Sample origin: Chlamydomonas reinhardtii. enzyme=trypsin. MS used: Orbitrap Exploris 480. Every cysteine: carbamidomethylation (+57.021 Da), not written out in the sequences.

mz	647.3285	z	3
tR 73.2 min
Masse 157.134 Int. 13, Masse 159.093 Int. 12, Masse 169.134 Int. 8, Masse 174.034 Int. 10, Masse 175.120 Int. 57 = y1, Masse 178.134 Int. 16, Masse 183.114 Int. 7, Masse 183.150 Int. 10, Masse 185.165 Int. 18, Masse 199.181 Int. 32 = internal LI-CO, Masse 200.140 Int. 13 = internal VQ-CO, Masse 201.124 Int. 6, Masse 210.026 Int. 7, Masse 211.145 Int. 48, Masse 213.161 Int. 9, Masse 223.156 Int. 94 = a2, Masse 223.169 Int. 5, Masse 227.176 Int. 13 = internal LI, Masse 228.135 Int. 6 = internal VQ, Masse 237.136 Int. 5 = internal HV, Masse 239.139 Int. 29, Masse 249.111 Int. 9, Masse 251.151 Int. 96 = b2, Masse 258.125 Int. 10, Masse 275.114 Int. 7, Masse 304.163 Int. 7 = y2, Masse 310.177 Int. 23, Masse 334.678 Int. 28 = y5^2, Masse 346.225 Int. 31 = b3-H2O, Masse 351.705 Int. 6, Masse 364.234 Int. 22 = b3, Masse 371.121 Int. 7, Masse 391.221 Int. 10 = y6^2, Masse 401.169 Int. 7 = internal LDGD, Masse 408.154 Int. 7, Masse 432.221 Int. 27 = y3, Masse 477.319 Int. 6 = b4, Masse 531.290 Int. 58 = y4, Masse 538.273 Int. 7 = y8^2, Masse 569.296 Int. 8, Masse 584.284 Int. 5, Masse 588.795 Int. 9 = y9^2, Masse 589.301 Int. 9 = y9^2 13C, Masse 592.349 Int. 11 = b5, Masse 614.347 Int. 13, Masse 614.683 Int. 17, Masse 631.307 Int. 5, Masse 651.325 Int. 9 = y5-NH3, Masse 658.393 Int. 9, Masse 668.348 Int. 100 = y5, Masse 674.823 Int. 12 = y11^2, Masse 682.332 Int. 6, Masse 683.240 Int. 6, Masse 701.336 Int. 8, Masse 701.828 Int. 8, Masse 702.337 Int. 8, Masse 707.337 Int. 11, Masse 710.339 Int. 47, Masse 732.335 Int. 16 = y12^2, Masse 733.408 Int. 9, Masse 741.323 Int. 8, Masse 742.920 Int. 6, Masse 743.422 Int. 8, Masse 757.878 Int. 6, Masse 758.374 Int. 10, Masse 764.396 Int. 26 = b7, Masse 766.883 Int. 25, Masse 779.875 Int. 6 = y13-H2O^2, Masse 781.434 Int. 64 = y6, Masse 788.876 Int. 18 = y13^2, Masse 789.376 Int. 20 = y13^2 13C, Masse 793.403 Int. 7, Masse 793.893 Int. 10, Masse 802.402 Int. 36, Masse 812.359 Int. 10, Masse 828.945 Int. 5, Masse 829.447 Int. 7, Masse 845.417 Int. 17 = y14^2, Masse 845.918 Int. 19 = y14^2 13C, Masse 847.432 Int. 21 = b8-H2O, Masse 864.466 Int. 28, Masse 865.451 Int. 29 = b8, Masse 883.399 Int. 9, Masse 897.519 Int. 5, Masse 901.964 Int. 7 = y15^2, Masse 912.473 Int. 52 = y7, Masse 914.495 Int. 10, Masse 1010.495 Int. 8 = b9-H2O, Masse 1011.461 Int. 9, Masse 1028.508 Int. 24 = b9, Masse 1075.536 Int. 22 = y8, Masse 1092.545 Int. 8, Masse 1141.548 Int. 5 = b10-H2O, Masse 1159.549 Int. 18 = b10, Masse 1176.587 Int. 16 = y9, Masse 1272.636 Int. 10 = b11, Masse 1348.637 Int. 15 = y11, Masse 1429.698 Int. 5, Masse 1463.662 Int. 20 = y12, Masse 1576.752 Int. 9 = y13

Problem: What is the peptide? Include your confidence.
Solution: HLILDGDTYMLHVQER [0.99]
Likely also present: GVHAMGGMAAQIPIKDDPAANAAALAK/4 at m/z 648.09, with y7 at 658.39 | b8 at 741.32 | b9 at 812.36 | b10 at 883.40 | y10 at 897.52